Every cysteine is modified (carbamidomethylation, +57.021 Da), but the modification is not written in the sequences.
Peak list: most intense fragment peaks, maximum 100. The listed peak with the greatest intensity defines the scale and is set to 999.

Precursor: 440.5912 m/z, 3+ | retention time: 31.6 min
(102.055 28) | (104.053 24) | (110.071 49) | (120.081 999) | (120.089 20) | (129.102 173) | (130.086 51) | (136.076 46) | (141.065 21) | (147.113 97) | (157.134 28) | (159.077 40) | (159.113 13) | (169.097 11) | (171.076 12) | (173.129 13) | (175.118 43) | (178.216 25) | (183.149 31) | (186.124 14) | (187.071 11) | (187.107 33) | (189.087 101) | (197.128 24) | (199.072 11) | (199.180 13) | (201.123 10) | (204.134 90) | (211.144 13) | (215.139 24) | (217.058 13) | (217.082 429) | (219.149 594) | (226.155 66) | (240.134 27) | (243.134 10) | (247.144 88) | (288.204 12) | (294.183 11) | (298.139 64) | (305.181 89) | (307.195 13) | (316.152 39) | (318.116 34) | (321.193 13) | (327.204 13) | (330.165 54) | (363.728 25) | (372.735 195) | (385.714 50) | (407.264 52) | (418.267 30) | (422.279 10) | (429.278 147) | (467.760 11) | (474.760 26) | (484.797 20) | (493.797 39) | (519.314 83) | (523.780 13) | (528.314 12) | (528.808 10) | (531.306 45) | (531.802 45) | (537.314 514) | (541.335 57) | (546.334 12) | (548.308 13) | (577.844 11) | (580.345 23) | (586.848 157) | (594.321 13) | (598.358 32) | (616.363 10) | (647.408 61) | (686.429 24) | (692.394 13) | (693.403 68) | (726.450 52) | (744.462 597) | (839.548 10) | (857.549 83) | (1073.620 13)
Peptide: FVSELPKTITGK
Match probability: 99%
Also possible: -
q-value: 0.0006
Stretches of unproven order: none
Interpreted peaks: y(1) +K at 147.11; y(2) +G at 204.13; y(3) +T at 305.18; y(4) +I at 418.27; y(5) +T at 519.31; y(6) +K at 647.41; y(7) +P at 744.46; y(7)^2 at 372.74; y(8) +L at 857.55; y(8)^2 at 429.28; y(9)^2 +E at 493.80; y(10) +S at 1073.62; y(10)^2 at 537.31; y(11)^2 +V at 586.85; b(2) +FV at 247.14; y(1)-18 at 129.10; y(1)-17 at 130.09; y(2)-18 at 186.12; y(2)-17 at 187.11; y(4)-17^2 at 201.12; y(7)-18 at 726.45; y(7)-18^2 at 363.73; y(9)-18^2 at 484.80; y(10)-18^2 at 528.31; y(11)-18^2 at 577.84; a(2) at 219.15; internal-TG-18 at 141.07; internal-TG at 159.08; internal-LP-28 at 183.15; internal-SE-28 at 189.09; internal-TI-18 at 197.13; internal-SE-18 at 199.07; internal-LP at 211.14; internal-TI at 215.14; internal-SE at 217.08; internal-PK at 226.16; internal-EL at 243.13; internal-VSE-18 at 298.14; internal-VSE at 316.15; internal-PKT at 327.20; internal-SEL at 330.17; internal-PKTIT at 541.34; internal-PKTITG at 598.36; imm E at 102.06; imm F at 120.08; y(10)-18^2 isotope at 528.81

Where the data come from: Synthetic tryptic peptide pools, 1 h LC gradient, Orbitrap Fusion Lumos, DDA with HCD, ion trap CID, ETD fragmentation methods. Recorded for this sample: run type: standard; material: synthetic tryptic peptide pool. Fragmentation: HCD. No biological sample was used; the peptides were synthesised.